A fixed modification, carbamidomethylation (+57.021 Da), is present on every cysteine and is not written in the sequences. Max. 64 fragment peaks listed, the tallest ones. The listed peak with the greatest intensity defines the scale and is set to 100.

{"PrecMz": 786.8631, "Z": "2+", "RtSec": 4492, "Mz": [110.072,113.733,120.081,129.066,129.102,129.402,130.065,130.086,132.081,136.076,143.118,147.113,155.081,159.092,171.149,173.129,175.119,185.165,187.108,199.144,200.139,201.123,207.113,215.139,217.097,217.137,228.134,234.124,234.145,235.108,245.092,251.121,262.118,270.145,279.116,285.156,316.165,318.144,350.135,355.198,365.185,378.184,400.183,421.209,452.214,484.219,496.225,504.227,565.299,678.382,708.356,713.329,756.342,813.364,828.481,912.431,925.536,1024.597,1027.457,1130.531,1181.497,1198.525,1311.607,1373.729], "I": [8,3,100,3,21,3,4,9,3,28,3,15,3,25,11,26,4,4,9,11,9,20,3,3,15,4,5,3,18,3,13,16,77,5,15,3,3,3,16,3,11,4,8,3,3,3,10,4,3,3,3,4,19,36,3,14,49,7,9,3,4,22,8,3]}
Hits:
1. FNLGNDVGPYMMSK | 0.99
Formula: C69H105N17O21S2 | Mass error: +0.3 ppm | Order not shown by the fragments: G4-N5, P9-Y10
Assignments: 120.081 is imm F, 129.102 is y1-H2O, 130.086 is y1-NH3, 136.076 is imm Y, 147.113 is y1, 155.081 is GP internal, 200.139 is NL-CO internal, 228.134 is NL internal, 234.124 is a2, 234.145 is y2, 245.092 is b2-NH3, 262.118 is b2, 285.156 is NLG internal, 318.144 is GPY internal, 365.185 is y3, 400.183 is LGND internal, 496.225 is y4, 713.329 is y13++, 756.342 is y6, 813.364 is y7, 912.431 is y8, 1027.457 is y9, 1181.497 is y11-NH3, 1198.525 is y11, 1311.607 is y12

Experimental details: Enzymatic digestion was performed using trypsin. MS instrument: Q Exactive.